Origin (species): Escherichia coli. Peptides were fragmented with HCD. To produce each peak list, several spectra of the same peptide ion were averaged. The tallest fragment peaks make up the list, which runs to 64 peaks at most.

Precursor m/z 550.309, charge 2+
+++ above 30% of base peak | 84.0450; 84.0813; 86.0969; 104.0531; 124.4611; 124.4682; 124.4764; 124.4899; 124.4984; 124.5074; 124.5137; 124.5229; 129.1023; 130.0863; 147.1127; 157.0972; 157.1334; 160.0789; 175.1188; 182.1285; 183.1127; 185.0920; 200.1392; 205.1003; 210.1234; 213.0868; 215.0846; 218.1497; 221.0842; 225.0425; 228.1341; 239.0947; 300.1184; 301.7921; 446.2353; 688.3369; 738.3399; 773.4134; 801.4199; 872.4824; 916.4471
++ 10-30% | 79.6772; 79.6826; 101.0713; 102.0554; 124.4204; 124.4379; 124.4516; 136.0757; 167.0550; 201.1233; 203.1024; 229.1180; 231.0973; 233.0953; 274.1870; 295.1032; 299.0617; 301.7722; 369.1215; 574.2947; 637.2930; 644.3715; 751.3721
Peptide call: QVVEQNAIAK [near certain]
Theoretical neutral mass: 1098.6033 Da
Matched intensity: 28%
Cleavages seen: 5 of 9
Source protein: Sulfofructosephosphate aldolase (yihT, P32141)
Protein positions: 73-82
Organism: Escherichia coli
Stretches of unproven order: Q1-V2, Q5-I8
Identified fragments: 84.0450: immonium E-H2O, 84.0813: immonium K-NH3, 86.0969: immonium L/I, 101.0713: a_1, 102.0554: immonium E, 129.1023: y_1-H2O, 130.0863: y_1-NH3, 147.1127: y_1, 200.1392: a_2, 201.1233: y_2-NH3, 210.1234: b_2-H2O, 218.1497: y_2, 228.1341: b_2, 644.3715: y_6, 751.3721: b_7-H2O, 773.4134: y_7, 872.4824: y_8